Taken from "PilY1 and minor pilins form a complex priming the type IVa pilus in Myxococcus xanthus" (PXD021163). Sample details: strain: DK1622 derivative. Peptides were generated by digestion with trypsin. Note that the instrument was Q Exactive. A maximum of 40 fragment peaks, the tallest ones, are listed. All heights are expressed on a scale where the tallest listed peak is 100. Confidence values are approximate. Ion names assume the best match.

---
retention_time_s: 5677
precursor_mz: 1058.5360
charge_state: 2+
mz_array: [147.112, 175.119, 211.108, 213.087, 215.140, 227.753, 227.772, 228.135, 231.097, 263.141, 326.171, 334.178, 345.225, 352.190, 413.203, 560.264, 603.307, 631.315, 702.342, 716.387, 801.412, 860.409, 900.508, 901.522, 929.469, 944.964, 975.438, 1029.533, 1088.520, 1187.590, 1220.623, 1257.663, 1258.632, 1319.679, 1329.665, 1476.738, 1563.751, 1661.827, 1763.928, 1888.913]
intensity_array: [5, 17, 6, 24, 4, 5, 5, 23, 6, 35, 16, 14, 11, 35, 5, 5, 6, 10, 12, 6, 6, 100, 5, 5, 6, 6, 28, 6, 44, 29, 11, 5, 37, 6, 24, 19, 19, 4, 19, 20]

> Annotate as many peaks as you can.
y1 175.119 | y3 345.225 | y8 860.409 | y9 975.438 | y10 1088.520 | y11 1187.590 | y12 1258.632 | y13 1329.665 | y14 1476.738 | y15 1563.751 | y18 1888.913 | y18^2+ 944.964 | b2 228.135 | b9 929.469 | b2-NH3 211.108 | int PD 213.087 | int PDL 326.171 | int PDLS 413.203

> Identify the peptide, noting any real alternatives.
VQPDLSFAAVLDPSESDLGR (99%)

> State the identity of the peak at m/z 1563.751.
m/z 1563.751 is assigned as y15, that is, the last 15 residues (SFAAVLDPSESDLGR), charge 1+.

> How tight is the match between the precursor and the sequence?
The computed m/z is 1058.5315; the error is therefore +4.3 ppm.